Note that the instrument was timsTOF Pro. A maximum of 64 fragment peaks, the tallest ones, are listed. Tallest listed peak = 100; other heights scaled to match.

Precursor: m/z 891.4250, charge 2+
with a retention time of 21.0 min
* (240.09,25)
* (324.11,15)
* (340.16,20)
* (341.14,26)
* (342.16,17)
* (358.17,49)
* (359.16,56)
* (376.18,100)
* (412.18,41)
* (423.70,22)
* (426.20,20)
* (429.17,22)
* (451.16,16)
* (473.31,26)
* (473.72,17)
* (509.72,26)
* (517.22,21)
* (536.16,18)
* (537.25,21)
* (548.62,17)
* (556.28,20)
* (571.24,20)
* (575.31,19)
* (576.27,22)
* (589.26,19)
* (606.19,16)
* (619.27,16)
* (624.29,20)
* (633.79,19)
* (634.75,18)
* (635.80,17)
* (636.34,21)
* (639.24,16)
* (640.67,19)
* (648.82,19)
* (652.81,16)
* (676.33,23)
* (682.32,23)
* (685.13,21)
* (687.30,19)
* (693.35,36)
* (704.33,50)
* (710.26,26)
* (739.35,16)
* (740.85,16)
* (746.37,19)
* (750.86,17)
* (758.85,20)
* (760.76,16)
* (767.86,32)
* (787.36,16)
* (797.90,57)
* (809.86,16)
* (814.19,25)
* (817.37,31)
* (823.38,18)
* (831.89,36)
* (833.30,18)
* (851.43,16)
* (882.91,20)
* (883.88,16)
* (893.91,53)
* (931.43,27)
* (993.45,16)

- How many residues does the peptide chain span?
  Number of residues: 17.

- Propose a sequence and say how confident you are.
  {"ETAQSGKDNSAGFLQQT": "fairly confident"}

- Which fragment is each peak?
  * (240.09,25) none
* (324.11,15) none
* (340.16,20) none
* (341.14,26) none
* (342.16,17) none
* (358.17,49) y3-H2O
* (359.16,56) y3-NH3
* (376.18,100) y3
* (412.18,41) b4-H2O
* (423.70,22) none
* (426.20,20) none
* (429.17,22) none
* (451.16,16) none
* (473.31,26) none
* (473.72,17) none
* (509.72,26) b10^2
* (517.22,21) b5
* (536.16,18) none
* (537.25,21) none
* (548.62,17) none
* (556.28,20) none
* (571.24,20) none
* (575.31,19) none
* (576.27,22) none
* (589.26,19) none
* (606.19,16) none
* (619.27,16) none
* (624.29,20) none
* (633.79,19) none
* (634.75,18) none
* (635.80,17) none
* (636.34,21) y5
* (639.24,16) none
* (640.67,19) none
* (648.82,19) none
* (652.81,16) none
* (676.33,23) y6-NH3
* (682.32,23) none
* (685.13,21) none
* (687.30,19) none
* (693.35,36) y6
* (704.33,50) none
* (710.26,26) none
* (739.35,16) none
* (740.85,16) y14^2
* (746.37,19) none
* (750.86,17) none
* (758.85,20) b15-H2O^2
* (760.76,16) none
* (767.86,32) b15^2
* (787.36,16) none
* (797.90,57) none
* (809.86,16) none
* (814.19,25) none
* (817.37,31) b8
* (823.38,18) b16-NH3^2
* (831.89,36) b16^2
* (833.30,18) none
* (851.43,16) y8
* (882.91,20) prec-NH3^2
* (883.88,16) none
* (893.91,53) none
* (931.43,27) none
* (993.45,16) none

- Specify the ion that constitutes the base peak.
  mz=376.18; ion=y3; description=the last 3 residues (QQT), charge 1+

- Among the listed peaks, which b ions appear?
  b5, b8, b10, b15 and b16.

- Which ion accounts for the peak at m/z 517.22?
  The ion at m/z 517.22 is b5, corresponding to the first 5 residues (ETAQS), charge 1+.